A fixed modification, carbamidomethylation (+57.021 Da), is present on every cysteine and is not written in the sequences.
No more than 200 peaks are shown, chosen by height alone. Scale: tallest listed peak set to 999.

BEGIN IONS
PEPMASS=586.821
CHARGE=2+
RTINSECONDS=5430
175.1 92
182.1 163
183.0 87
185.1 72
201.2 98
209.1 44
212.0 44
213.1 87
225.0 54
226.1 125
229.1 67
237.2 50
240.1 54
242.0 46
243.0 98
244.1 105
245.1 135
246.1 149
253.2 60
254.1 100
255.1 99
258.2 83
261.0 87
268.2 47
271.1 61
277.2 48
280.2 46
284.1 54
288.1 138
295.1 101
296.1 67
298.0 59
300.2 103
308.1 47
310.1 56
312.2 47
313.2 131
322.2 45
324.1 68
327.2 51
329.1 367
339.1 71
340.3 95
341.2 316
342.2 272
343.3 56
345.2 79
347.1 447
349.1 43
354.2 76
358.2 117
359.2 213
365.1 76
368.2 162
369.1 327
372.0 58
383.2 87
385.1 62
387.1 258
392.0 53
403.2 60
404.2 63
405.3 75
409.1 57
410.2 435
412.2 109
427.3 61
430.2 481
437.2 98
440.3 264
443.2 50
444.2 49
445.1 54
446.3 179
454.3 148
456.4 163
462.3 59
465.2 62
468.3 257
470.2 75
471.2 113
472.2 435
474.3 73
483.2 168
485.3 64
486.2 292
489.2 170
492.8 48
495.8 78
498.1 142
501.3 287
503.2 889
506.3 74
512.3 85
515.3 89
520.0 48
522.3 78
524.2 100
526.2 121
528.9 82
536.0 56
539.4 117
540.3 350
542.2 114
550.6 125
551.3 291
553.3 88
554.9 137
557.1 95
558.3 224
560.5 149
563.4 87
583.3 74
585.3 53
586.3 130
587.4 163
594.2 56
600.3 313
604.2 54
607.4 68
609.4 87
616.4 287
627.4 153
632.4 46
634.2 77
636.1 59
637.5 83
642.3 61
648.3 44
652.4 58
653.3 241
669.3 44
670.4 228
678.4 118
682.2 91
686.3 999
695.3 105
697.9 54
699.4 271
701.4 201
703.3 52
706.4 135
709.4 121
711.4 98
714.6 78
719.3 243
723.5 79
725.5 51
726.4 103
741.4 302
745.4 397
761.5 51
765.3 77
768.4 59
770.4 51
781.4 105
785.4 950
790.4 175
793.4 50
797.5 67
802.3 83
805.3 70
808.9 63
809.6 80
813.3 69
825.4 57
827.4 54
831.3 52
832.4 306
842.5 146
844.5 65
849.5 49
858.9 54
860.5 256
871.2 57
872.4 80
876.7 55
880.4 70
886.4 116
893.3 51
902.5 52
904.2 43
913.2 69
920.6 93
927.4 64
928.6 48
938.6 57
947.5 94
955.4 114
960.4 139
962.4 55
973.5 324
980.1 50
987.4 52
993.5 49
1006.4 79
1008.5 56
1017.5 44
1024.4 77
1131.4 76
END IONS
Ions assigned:
| m/z | ion |
|---|---|
| 175.1 | y1 |
| 182.1 | b2-H2O |
| 229.1 | y2-NH3 |
| 246.1 | y2 |
| 295.1 | b3-H2O |
| 313.2 | b3 |
| 329.1 | y3-H2O |
| 347.1 | y3 |
| 410.2 | b4-H2O |
| 446.3 | y4 |
| 485.3 | y5-H2O |
| 486.2 | y5-NH3 |
| 503.2 | y5 |
| 616.4 | y6 |
| 652.4 | b6-H2O |
| 653.3 | b6-NH3 |
| 670.4 | b6 |
| 709.4 | b7-H2O |
| 745.4 | y7 |
| 860.5 | y8 |
| 927.4 | b9 |
| 973.5 | y9 |
Top hit: QALDELGVTAR
Certainty: 99%
Modifications: none; Cleavages seen: 9 of 10; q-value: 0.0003; Measured neutral mass: 1171.627 Da

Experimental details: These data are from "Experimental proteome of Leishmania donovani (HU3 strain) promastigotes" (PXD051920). Species of origin: Leishmania donovani. Digestion enzyme: trypsin. Instrument: LTQ Orbitrap Velos. Fragment tolerance: 0.5 m/z.